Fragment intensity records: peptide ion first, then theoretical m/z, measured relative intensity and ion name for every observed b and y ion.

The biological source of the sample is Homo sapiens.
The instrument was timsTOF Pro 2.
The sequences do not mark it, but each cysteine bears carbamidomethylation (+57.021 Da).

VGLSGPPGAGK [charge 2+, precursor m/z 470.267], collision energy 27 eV
270.181 17 b3
357.213 12 b4
414.235 5 b5
429.246 15 y5
526.298 55 y6
583.320 50 y7
608.340 2 b7
665.362 6 b8
670.352 100 y8
736.399 11 b9
783.436 23 y9
793.420 6 b10
840.457 48 y10

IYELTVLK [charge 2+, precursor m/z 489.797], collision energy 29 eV
260.197 45 y2
277.155 60 b2
406.197 54 b3
573.397 65 y5
620.329 21 b5
702.440 100 y6
719.397 18 b6
865.503 96 y7

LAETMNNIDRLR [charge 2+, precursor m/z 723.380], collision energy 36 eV
288.203 90 y2
444.304 56 y3
660.302 86 b6
887.429 36 b8
1002.456 100 b9
1158.557 69 b10

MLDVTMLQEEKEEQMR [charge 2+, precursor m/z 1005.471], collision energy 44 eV
360.159 76 b3
560.275 60 b5
563.261 76 y4
692.303 46 y5
1078.483 72 y8
1206.542 35 y9
1318.638 71 b11
1447.681 100 b12

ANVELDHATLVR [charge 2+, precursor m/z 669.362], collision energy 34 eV
274.187 31 y2
285.156 34 b3
387.271 7 y3
414.198 36 b4
488.319 25 y4
527.282 69 b5
559.356 42 y5
642.309 22 b6
696.415 74 y6
779.368 57 b7
811.442 100 y7
850.405 23 b8
924.526 49 y8
951.453 31 b9
1053.569 35 y9
1064.537 17 b10
1152.637 20 y10
1163.605 4 b11

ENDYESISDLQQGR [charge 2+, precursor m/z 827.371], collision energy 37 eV
232.140 24 y2
359.120 28 b3
360.199 23 y3
488.258 31 y4
522.183 25 b4
601.342 17 y5
651.226 19 b5
716.369 47 y6
738.258 23 b6
803.401 76 y7
851.342 20 b7
916.485 18 y8
938.374 9 b8
1003.517 100 y9
1053.401 16 b9
1132.559 22 y10
1166.485 9 b10
1294.543 24 b11
1295.623 17 y11

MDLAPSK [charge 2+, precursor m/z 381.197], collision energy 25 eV
234.145 25 y2
247.075 29 b2
331.198 61 y3
360.159 15 b3
402.235 67 y4
515.319 42 y5
630.346 100 y6

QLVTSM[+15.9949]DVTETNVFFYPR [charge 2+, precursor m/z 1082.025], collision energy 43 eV
272.172 48 y2
341.218 69 b3
435.235 37 y3
676.333 100 b6
729.372 53 y5
791.360 77 b7
942.483 72 y7
991.477 21 b9
1172.573 43 y9
1487.717 44 y12